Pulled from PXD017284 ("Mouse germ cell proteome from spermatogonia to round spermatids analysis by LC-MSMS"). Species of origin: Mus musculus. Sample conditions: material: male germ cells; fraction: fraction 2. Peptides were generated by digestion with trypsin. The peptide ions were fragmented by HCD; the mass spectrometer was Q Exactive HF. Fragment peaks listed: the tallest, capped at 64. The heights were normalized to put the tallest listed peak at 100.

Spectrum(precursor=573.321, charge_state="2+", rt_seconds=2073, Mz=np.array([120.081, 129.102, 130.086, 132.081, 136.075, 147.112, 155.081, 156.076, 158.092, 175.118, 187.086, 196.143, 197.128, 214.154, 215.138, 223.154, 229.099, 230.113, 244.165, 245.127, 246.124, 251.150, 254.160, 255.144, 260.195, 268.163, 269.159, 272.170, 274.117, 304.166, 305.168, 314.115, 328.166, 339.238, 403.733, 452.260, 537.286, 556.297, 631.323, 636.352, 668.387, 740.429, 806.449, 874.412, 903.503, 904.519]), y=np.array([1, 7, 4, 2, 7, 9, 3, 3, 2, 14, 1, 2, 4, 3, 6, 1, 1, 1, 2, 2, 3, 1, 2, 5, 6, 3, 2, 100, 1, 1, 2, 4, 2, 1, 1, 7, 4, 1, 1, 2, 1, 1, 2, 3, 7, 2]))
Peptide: EIPGLVHQPR
How sure: near certain, 99%
Modifications: none
Calculated mass: 1144.6353 Da
Intensity explained: 66%
Bonds covered: 6 of 9
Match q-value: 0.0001
Organism: Mus musculus
Neutral mass: 1144.627 Da
Interpreted peaks: 272.17 [y(2)], 175.12 [y(1)], 903.50 [y(8)], 452.26 [y(8)^2], 215.14 [a(2)], 255.14 [y(2)-17], 537.29 [y(4)], 155.08 [internal-PG], 268.16 [internal-IPG], 636.35 [y(5)], 806.45 [y(7)], 254.16 [y(2)-18], 158.09 [y(1)-17], 403.73 [y(7)^2]